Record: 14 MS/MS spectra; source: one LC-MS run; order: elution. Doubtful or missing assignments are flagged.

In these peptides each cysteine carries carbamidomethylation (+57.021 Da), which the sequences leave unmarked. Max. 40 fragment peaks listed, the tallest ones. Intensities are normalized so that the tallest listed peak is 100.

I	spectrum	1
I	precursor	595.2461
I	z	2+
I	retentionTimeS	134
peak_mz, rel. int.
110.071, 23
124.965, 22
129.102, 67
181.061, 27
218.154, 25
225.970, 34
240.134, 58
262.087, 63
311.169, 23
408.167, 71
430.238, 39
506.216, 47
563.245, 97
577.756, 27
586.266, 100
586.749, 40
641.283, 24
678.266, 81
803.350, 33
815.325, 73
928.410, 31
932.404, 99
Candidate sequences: {"NM[+15.9949]LHGDGCNR": "90%"}
Formula: C44H72N18O17S2; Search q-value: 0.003
Ions assigned: 110.071: imm(H) | 262.087: b2 | 408.167: y7++ | 506.216: y4 | 563.245: p-CH4SO++ | 678.266: y6 | 815.325: y7 | 928.410: y8

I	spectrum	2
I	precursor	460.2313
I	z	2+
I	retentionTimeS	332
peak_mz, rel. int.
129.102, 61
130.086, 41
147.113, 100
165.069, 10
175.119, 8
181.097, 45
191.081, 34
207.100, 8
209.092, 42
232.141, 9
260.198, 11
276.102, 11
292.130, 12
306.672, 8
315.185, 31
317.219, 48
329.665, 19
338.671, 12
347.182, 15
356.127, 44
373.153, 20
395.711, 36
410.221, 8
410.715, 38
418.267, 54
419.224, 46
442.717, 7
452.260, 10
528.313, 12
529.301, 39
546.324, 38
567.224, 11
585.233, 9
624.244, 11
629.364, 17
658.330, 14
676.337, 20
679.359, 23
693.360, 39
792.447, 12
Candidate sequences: unidentified

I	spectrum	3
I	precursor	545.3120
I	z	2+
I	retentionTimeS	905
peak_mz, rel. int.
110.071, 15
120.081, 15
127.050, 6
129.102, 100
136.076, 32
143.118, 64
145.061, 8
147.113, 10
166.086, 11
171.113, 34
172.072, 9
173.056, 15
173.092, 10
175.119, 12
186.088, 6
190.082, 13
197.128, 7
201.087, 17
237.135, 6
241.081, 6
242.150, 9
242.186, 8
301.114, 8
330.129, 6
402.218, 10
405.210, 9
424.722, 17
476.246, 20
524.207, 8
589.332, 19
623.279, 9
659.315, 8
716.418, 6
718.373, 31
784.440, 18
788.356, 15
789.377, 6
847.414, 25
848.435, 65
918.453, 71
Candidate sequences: none found
Part of the spectrum fits: AVAEELATER (2+, m/z 544.78): 171.113: b2 | 175.119: y1 | 242.150: b3 | 405.210: y3 | 476.246: y4 | 589.332: y5 | 718.373: y6 | 847.414: y7 | 918.453: y8

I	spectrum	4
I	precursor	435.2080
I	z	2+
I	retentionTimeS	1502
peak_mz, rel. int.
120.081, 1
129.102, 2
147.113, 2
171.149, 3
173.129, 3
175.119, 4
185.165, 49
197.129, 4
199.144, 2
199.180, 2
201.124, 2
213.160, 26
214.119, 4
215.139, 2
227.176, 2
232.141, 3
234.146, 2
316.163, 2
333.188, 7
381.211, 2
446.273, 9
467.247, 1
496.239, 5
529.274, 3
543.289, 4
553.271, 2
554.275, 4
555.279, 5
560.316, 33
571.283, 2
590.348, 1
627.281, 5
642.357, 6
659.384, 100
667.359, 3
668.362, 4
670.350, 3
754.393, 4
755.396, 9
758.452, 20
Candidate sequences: {"ELMDFSK": "90%"}
Formula: C38H60N8O13S; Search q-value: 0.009; Protein: T-complex protein 1 subunit theta (LOC118301188, A0A8D3C826)
Ions assigned: 120.081: imm(F) | 129.102: y1-H2O | 147.113: y1 | 215.139: a2 | 234.146: y2 | 381.211: y3 | 496.239: y4 | 627.281: y5

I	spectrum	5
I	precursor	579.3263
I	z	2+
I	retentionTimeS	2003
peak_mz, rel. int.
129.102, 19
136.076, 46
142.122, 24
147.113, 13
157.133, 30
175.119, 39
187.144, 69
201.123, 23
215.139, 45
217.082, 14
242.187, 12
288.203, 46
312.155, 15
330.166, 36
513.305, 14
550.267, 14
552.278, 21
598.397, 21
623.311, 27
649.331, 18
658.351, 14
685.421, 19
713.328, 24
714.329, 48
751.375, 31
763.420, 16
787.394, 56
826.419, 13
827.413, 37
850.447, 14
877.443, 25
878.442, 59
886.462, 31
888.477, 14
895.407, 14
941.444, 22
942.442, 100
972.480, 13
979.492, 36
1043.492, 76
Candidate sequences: no peptide assigned
Part of the spectrum fits: REVSSVEVVQAYVDR (3+, m/z 579.30): 175.119: y1 | 552.278: y4 | 623.311: y5 | 658.351: b6 | 751.375: y6 | 787.394: b7 | 850.447: y7 | 886.462: b8

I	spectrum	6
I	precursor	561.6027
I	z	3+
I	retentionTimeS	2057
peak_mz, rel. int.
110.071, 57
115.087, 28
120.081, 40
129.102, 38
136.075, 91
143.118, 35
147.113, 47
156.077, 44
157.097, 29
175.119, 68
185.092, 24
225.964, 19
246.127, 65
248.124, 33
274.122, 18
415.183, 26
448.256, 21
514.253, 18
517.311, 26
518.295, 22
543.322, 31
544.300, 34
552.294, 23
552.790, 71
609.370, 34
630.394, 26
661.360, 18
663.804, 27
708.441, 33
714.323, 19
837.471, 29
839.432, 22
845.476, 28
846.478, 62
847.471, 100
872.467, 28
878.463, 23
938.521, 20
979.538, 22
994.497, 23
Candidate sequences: {"AALTACTGYLDHFSR": "45%"}
Ions assigned: 110.071: imm(H) | 115.087: a2 | 120.081: imm(F) | 136.075: imm(Y) | 175.119: y1 | 663.804: y11++ | 714.323: y12++

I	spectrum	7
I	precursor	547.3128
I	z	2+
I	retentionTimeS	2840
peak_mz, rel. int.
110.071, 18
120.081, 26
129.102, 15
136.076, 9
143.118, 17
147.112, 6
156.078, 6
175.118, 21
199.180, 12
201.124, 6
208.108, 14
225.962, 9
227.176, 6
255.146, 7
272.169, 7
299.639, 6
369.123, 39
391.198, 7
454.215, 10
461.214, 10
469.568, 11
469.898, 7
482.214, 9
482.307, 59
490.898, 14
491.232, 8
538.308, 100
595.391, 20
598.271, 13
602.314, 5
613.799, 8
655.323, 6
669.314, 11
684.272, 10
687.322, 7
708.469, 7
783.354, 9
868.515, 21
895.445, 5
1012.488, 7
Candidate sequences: {"QPCLLPLPR": "95%"}
Formula: C49H84N14O12S; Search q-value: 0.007
Ions assigned: 175.118: y1 | 199.180: internal LL-CO | 208.108: b2-H2O | 227.176: internal LL | 255.146: y2-NH3 | 272.169: y2 | 369.123: b3-NH3 | 482.214: b4-NH3 | 482.307: y4 | 538.308: p-H2O++ | 595.391: y5 | 708.469: y6 | 868.515: y7

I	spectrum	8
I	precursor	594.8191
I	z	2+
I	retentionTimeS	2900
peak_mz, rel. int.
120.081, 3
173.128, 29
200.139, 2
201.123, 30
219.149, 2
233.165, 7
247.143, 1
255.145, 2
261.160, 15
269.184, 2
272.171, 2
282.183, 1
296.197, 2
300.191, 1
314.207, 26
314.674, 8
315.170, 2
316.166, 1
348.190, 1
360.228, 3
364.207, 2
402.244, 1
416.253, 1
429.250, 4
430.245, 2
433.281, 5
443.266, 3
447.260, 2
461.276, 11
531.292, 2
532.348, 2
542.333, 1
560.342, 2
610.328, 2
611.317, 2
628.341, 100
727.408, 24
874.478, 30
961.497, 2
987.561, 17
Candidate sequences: no confident match
Part of the spectrum fits: SILFVPTSAPR (2+, m/z 594.34): 201.123: b2 | 272.171: y2 | 314.207: b3 | 461.276: b4 | 531.292: y5 | 560.342: b5 | 628.341: y6 | 727.408: y7 | 874.478: y8 | 987.561: y9

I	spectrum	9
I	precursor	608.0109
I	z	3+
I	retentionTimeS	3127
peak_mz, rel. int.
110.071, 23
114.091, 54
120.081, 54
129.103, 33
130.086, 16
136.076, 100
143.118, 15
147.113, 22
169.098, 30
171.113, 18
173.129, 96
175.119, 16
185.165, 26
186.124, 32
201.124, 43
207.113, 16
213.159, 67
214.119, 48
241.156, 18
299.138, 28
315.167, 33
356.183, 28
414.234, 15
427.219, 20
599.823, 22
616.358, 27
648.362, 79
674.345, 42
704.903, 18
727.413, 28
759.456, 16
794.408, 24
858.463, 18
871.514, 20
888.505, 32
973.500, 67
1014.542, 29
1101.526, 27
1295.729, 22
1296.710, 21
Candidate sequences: {"TVNVIPAIGLNVHSM[+15.9949]LK": "90%"}
Formula: C81H140N22O23S; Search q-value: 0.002
Ions assigned: 110.071: imm(H) | 129.103: y1-H2O | 130.086: y1-NH3 | 147.113: y1 | 173.129: a2 | 201.124: b2 | 315.167: b3 | 414.234: b4 | 648.362: y12++ | 704.903: y13++ | 1014.542: y9

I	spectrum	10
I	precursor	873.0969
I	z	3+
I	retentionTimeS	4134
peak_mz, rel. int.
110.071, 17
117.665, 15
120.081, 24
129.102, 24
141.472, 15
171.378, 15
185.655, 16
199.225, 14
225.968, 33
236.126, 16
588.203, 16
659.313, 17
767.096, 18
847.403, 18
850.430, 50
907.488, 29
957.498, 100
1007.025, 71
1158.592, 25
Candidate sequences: unassigned

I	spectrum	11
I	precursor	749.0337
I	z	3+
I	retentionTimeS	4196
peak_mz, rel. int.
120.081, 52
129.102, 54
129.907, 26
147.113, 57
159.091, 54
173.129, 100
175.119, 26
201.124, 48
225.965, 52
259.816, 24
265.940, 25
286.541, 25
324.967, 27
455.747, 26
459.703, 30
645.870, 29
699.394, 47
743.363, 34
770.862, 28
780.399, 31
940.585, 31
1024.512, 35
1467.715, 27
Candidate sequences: not identified

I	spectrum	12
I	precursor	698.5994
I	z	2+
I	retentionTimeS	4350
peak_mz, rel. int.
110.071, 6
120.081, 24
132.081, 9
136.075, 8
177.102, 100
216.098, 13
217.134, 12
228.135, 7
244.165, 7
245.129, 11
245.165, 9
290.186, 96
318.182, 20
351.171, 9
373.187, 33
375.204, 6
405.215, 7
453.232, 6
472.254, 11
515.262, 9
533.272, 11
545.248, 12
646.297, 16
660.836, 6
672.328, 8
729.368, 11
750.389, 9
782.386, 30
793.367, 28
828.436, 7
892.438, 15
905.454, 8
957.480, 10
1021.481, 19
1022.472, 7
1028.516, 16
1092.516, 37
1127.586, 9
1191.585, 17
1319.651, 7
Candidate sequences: none found

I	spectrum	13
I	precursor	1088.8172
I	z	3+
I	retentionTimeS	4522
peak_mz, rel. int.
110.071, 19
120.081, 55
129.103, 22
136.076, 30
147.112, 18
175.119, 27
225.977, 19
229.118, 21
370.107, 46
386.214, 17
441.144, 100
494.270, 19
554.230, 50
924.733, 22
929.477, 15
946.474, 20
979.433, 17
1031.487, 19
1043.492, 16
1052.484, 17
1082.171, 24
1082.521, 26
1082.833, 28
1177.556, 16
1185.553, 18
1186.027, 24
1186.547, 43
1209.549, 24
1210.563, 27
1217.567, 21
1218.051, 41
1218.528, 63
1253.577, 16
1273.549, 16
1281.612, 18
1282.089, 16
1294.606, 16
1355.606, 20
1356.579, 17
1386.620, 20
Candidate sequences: no confident match

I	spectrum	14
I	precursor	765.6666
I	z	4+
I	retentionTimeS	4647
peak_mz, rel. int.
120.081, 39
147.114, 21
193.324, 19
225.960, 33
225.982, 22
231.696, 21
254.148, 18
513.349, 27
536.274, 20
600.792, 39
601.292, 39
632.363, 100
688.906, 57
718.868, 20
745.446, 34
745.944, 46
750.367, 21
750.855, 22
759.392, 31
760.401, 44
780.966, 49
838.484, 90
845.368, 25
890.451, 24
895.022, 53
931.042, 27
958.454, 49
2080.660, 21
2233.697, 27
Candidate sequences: no peptide assigned

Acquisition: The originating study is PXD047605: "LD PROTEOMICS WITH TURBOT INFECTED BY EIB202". This one is from Scophthalmus maximus. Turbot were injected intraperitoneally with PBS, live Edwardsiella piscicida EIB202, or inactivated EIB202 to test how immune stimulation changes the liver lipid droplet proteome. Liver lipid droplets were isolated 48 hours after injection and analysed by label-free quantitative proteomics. The sample: material: liver lipid droplets; time: 48 hours post-injection; treatment: PBS injection (control). Enzyme used for proteolysis: trypsin. For these measurements the instrument was Q Exactive HF and fragmentation was done by HCD.